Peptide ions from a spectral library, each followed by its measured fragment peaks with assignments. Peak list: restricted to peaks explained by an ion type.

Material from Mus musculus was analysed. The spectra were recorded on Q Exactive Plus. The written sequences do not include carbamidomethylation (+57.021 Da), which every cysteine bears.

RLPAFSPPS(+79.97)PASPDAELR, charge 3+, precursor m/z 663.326
157.097 4 internal-SP-CO
167.081 6 internal-SP-H2O
169.097 5 internal-PA
175.119 10 y1
185.092 5 internal-SP
235.106 4 internal-FS
238.118 19 internal-PAS-H2O
256.128 4 internal-PAS
270.192 7 b2
288.202 15 y2
327.689 10 b6-H2O^2
336.693 4 b6^2
350.684 17 y6^2
362.110 9 internal-PPS(+79.97)
394.201 5 y7^2
438.282 12 b4
478.244 7 y9^2
488.282 17 y4
512.756 18 y10-H3PO4^2
516.784 13 b10-H3PO4^2
552.305 4 b11-H3PO4^2
557.356 7 a5
561.282 4 y11-H3PO4^2
585.350 27 b5
595.817 4 b12-H3PO4^2
603.308 9 y5
609.808 21 y12-H3PO4^2
630.666 7 parent-H3PO4^3
644.392 21 a6
649.790 4 y12-H2O^2
653.324 4 y13-H3PO4^2
654.373 31 b6-H2O
658.796 23 y12^2
672.382 100 b6
700.361 48 y6
787.393 43 y7
858.430 17 y8
935.508 17 b9-H3PO4
955.482 17 y9
1024.505 5 y10-H3PO4
1121.557 41 y11-H3PO4
1190.632 3 b12-H3PO4
Probability correct: 0.99